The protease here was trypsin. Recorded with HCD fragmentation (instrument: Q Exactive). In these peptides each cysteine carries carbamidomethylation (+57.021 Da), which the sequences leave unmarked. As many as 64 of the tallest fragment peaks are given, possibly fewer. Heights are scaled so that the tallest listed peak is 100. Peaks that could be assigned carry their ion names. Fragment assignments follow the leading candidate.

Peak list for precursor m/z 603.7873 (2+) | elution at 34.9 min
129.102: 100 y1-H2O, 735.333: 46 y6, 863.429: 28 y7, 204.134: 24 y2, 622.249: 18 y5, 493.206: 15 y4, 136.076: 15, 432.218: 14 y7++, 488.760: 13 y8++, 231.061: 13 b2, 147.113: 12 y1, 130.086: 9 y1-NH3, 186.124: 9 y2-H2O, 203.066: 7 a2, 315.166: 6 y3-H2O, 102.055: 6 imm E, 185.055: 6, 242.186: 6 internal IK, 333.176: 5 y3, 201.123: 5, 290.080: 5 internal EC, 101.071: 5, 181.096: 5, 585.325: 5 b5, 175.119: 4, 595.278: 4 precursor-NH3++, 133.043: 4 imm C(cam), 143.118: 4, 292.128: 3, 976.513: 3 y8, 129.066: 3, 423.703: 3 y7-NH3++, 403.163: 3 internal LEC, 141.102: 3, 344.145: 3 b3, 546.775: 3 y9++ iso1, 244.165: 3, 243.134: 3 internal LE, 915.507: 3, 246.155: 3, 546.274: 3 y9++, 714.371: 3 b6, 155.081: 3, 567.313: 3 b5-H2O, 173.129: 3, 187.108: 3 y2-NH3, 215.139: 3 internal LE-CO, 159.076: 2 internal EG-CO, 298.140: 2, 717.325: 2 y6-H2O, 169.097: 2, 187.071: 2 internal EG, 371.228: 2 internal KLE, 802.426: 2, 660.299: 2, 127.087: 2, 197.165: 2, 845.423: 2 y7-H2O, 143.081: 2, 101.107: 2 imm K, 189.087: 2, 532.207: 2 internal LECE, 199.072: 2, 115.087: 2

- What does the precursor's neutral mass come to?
  With 1.00728 as the proton mass, (m/z − 1.00728) × 2 = 1205.560 Da.

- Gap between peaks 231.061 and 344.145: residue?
  The spacing comes out at 113.084. That corresponds to leucine or isoleucine (L/I), residue mass 113.084.

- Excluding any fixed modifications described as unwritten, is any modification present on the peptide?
  Nope.

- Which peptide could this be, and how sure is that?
  DDIKLECEGK (confident, 99%)

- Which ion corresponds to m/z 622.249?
  m/z 622.249: y5, the last 5 residues (ECEGK), charge 1+.

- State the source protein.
  Uncharacterized protein (D9Q98_009279, A0A9D4YWY6), residues 121 to 130.

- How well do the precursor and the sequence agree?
  Using the theoretical m/z of 603.7872, one obtains an error of +0.2 ppm.

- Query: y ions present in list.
  y1, y2, y3, y4, y5, y6, y7, y8 and y9.